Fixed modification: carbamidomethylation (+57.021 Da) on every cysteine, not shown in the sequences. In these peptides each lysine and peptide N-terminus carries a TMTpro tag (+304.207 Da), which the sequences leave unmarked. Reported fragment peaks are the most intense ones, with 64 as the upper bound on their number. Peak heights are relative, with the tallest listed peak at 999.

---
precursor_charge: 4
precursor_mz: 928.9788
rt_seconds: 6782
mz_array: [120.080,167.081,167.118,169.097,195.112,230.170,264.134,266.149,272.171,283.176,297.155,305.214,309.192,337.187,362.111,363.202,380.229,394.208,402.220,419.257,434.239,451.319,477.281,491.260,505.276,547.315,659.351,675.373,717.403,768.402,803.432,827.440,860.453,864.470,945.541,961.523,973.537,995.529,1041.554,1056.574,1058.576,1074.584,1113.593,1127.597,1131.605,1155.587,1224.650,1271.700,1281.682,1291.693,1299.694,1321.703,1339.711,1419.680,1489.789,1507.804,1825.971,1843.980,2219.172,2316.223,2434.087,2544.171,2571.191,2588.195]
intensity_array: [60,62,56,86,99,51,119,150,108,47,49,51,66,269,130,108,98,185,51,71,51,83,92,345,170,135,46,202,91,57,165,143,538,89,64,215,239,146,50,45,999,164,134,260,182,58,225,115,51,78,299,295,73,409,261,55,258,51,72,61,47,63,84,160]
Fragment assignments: y2 272.17, y6 717.40, y7 864.47, y8 961.52, y9 1058.58, y12 1419.68, b1 419.26, b2 547.32, b3 675.37, b4 803.43, b5 860.45, b6 973.54, b7 1074.58, b8 1131.61, b10 1299.69, y9-NH3 1041.55, y10-H3PO4 1127.60, y11-H3PO4 1224.65, y12-H3PO4 1321.70, y14-H3PO4 1489.79, y18-H3PO4 1825.97, y22-H3PO4 2219.17, y23-H3PO4 2316.22, b7-H2O 1056.57, b8-H2O 1113.59, b10-H2O 1281.68, a6 945.54, a10 1271.70, internal-PP-CO 167.12, internal-PA 169.10, internal-PP 195.11, internal-PAP 266.15, internal-PAQ 297.16, internal-PPAA 337.19, internal-PPS[Phospho] 362.11, internal-PAPP 363.20, internal-PPAQ 394.21, internal-PPAAP 434.24, internal-PPPAQ 491.26, internal-PPAAPA 505.28, imm F 120.08, cleaved tag 305.21
Proposed sequence: NQQQGLTGPAPPPAQPPAAPAPPS[Phospho]PPFGFQLPR
Probability: 99%
Formula: C161[13C]7H256N43[15N]2O48P; Calculated monoisotopic mass: 3711.8888 Da; Error: -0.7 ppm; Share of listed intensity explained: 81%; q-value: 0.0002; Neutral mass: 3711.886 Da; Stretches of unproven order: P9-A10, P11-A21, P22-S24, G28-L31, P32-R33

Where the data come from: Species sampled: Mus musculus. The sample: material: chondrocytes; extract: phosphopeptide enriched (Fe-NTA); fraction: 03. The proteins were cleaved with trypsin. Spectra were acquired on Orbitrap Fusion Lumos.